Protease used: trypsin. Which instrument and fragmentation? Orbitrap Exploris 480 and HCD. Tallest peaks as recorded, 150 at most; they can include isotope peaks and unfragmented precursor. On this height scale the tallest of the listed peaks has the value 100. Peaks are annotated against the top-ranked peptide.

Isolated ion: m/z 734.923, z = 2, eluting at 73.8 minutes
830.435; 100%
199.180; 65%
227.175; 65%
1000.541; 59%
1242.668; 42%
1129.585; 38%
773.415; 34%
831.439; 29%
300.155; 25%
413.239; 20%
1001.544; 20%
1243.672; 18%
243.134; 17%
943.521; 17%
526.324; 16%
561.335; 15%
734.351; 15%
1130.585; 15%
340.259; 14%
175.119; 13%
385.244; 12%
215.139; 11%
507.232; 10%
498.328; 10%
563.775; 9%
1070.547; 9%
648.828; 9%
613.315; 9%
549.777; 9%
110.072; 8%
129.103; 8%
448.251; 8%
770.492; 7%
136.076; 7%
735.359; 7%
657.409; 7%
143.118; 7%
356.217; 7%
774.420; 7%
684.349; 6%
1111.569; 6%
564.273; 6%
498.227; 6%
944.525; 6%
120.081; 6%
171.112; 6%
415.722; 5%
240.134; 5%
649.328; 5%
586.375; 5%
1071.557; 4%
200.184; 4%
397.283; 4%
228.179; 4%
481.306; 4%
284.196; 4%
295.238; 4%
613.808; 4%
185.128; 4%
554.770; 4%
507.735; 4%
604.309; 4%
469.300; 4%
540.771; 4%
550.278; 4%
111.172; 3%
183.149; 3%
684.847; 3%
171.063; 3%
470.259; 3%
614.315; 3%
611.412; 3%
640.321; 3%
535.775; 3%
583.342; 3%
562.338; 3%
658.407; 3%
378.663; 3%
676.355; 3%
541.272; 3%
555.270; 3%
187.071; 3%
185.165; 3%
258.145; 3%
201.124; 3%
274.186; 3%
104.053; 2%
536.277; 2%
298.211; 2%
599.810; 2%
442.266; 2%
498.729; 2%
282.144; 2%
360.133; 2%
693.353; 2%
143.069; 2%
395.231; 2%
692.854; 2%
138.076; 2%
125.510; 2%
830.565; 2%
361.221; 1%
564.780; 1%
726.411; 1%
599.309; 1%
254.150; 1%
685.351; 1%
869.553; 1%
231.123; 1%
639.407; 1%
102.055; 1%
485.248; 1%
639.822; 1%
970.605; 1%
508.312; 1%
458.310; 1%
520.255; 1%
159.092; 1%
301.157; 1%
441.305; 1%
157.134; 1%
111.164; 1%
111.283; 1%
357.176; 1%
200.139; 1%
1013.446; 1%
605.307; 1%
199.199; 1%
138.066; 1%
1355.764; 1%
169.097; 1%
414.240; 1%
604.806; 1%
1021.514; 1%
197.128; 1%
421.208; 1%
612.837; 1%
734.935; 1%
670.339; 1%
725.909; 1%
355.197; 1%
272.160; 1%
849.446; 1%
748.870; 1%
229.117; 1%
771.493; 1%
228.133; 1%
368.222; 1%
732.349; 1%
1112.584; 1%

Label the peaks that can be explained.
102.055 -> immonium E; 143.118 -> int. GI-CO; 171.112 -> int. GI; 175.119 -> y1; 187.071 -> int. EG; 199.180 -> a2; 200.184 -> a2 13C; 201.124 -> int. IS; 215.139 -> int. LE-CO; 227.175 -> b2; 228.133 -> int. GIG; 228.179 -> b2 13C; 229.117 -> int. DI; 243.134 -> int. LE; 274.186 -> y2; 282.144 -> int. LEG-H2O; 300.155 -> int. LEG; 301.157 -> int. LEG 13C; 340.259 -> b3; 356.217 -> int. ILE; 357.176 -> int. EGIG; 361.221 -> y3; 413.239 -> int. ILEG; 414.240 -> int. ILEG 13C; 415.722 -> y8++; 441.305 -> a4; 448.251 -> y4; 469.300 -> b4; 498.328 -> a5; 508.312 -> b5-H2O; 526.324 -> b5; 561.335 -> y5; 562.338 -> y5 13C; 611.412 -> a6; 612.837 -> y12-H2O++; 639.407 -> b6; 725.909 -> precursor-H2O++; 726.411 -> precursor-NH3++; 773.415 -> y7; 774.420 -> y7 13C; 830.435 -> y8; 831.439 -> y8 13C; 943.521 -> y9; 944.525 -> y9 13C; 1000.541 -> y10; 1001.544 -> y10 13C; 1111.569 -> y11-H2O; 1129.585 -> y11; 1130.585 -> y11 13C; 1242.668 -> y12; 1243.672 -> y12 13C

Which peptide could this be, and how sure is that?
IILEGIGPDISSVR
Confidence in the match: firm, 99%

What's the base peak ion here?
The ion y8 accounts for m/z 830.435: the last 8 residues (GPDISSVR), charge 1+.